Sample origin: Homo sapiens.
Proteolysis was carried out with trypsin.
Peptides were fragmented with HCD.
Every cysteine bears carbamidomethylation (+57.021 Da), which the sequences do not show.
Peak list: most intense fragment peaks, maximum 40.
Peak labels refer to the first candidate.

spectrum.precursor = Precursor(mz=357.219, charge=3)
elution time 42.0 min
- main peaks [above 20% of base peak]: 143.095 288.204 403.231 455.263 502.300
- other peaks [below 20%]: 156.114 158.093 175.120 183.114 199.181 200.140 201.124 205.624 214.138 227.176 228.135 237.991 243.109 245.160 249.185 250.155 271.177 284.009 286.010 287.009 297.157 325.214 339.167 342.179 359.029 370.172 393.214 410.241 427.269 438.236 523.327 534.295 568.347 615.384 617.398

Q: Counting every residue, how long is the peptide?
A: Residues: 9.

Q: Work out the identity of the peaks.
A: y1-NH3 158.093, y1 175.120, a2 200.140, b2 228.135, internal-NQ 243.109, y2-NH3 271.177, y2 288.204, b3-NH3 339.167, internal-NQV 342.179, y3 403.231, a4 427.269, b4-NH3 438.236, b4 455.263, y4 502.300, b5 568.347, y5 615.384

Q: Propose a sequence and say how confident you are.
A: LNQVLVDIR
Confidence: 99%
Alternatives: none close

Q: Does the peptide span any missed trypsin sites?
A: Zero missed sites.

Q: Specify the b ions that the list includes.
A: b2, b4 and b5.

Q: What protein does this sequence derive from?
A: Anillin (ANLN, Q9NQW6), residues 1102 to 1110.

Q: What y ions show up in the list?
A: y1, y2, y3, y4 and y5.